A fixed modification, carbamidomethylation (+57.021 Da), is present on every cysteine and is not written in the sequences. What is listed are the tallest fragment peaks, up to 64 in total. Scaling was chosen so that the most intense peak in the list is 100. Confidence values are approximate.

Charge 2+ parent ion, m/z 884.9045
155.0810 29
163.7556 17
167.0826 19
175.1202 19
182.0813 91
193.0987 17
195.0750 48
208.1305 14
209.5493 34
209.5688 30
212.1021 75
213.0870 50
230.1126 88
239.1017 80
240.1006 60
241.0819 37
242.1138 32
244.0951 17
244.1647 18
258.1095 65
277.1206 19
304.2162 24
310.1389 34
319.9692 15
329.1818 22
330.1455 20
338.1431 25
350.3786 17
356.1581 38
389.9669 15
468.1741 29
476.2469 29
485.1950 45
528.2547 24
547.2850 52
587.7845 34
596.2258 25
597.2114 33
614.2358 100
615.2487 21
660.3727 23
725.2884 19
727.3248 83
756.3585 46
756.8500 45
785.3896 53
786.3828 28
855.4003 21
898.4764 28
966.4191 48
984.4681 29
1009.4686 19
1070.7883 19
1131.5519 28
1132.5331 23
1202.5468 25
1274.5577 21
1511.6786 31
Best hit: QEPGSNEEIKEFAAGY
Chance of being right: 0.90
Other candidates: none in contention
Bonds covered: 7 of 15; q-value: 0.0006; Organism: Homo sapiens; Specificity: one end was not made by the enzyme; Order not shown by the fragments: Q1-E2, P3-E8, K10-E11, F12-A13
Ions assigned:
155.0810 29 ?
163.7556 17 ?
167.0826 19 ?
175.1202 19 ?
182.0813 91 y1
193.0987 17 ?
195.0750 48 ?
208.1305 14 ?
209.5493 34 ?
209.5688 30 ?
212.1021 75 ?
213.0870 50 ?
230.1126 88 a2
239.1017 80 y2
240.1006 60 b2-H2O
241.0819 37 b2-NH3
242.1138 32 PGS internal
244.0951 17 ?
244.1647 18 ?
258.1095 65 b2
277.1206 19 ?
304.2162 24 ?
310.1389 34 y3
319.9692 15 ?
329.1818 22 ?
330.1455 20 ?
338.1431 25 ?
350.3786 17 ?
356.1581 38 PGSN internal
389.9669 15 ?
468.1741 29 ?
476.2469 29 ?
485.1950 45 ?
528.2547 24 y5
547.2850 52 ?
587.7845 34 ?
596.2258 25 b6-NH3
597.2114 33 ?
614.2358 100 ?
615.2487 21 ?
660.3727 23 ?
725.2884 19 ?
727.3248 83 ?
756.3585 46 y14++
756.8500 45 b14-H2O++
785.3896 53 y7
786.3828 28 ?
855.4003 21 ?
898.4764 28 y8
966.4191 48 b9-H2O
984.4681 29 ?
1009.4686 19 ?
1070.7883 19 ?
1131.5519 28 ?
1132.5331 23 ?
1202.5468 25 ?
1274.5577 21 ?
1511.6786 31 y14

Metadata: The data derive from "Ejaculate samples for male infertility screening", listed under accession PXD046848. The specimen is from Homo sapiens. The study compares the proteome of whole ejaculate with the proteomes of seminal plasma and spermatozoa separated from the same ejaculate. The aim is to judge whether ejaculate can serve as a simple specimen for protein markers of male fertility. Semen came from three healthy normozoospermic fertile donors; each fraction was measured by label-free shotgun proteomics with technical replicate injections. Protease for the digest: trypsin. Note that the instrument was Q Exactive HF.